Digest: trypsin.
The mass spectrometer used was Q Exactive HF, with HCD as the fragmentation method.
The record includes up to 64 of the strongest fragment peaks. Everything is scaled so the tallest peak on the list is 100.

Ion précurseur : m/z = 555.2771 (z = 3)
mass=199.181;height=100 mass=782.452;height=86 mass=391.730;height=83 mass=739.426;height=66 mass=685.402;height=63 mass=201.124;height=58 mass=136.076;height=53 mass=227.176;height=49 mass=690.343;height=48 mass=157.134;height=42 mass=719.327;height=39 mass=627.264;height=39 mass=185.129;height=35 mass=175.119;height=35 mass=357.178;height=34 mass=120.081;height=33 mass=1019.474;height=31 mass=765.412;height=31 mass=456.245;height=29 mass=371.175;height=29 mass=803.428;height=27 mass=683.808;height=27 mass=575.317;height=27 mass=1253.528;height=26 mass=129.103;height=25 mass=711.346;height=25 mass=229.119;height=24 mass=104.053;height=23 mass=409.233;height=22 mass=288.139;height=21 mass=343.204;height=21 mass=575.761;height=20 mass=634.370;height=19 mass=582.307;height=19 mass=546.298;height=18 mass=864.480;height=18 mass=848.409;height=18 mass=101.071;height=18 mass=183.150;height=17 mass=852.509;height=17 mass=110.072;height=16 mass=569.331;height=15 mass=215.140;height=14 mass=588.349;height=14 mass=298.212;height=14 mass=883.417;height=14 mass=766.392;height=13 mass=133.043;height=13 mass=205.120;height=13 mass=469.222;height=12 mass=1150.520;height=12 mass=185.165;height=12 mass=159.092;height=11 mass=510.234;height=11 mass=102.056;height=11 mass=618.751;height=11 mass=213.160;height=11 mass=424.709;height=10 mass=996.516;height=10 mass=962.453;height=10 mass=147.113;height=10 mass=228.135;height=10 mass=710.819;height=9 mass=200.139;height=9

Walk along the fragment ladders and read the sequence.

Precursor m/z = 555.2771, charge = 3+, neutral mass = 1662.809 Da.

y-ion series, C-terminus onward, starting at 19.018 (water plus a proton):
y1 175.119: +156.101 = R
y3 469.222: +294.103 = possibly F + M(+15.99), or M + Y
y4 582.307: +113.085 = L/I
y5 711.346: +129.039 = E
y6 848.409: +137.063 = H
y7 962.453: +114.044 = N
y8 1019.474: +57.021 = G
y9 1150.520: +131.046 = M
y10 1253.528: +103.008 = C
From: last y ion; to: whole peptide (MH+); difference: 410.29 = a gap (residues unknown)

b series from the N-terminal end, starting value H+ (1.007):
b2 227.176: +226.169 = maybe L/I + L/I
b3 298.212: +71.036 = A

The complement of y 1253.528 lies 113.08 from b 298.212: L/I

Reading, N- to C-terminus: {226.169}ALCMGNHEL{294.103}R (unresolved stretches are given as masses). Mass does not tell L from I, so L stands for either.

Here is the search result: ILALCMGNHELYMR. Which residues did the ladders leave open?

Gap 226.169 -> IL (226.168)
Gap 294.103 -> YM (294.104)
Total: 1662.804 Da calculated, 1662.809 Da from the precursor.

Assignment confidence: very high, 99%
Peak assignments:
- y1, 175.12
- y3, 469.22
- y4, 582.31
- y5, 711.35
- y6, 848.41
- y6^2, 424.71
- y7, 962.45
- y8, 1019.47
- y9, 1150.52
- y9^2, 575.76
- y10, 1253.53
- y10^2, 627.26
- y11^2, 683.81
- y12^2, 719.33
- b2, 227.18
- b3, 298.21
- y10-NH3^2, 618.75
- y12-NH3^2, 710.82
- a2, 199.18
- int. ALC, 288.14
- Imm-E, 102.06
- Imm-M, 104.05
- Imm-H, 110.07
- Imm-Y, 136.08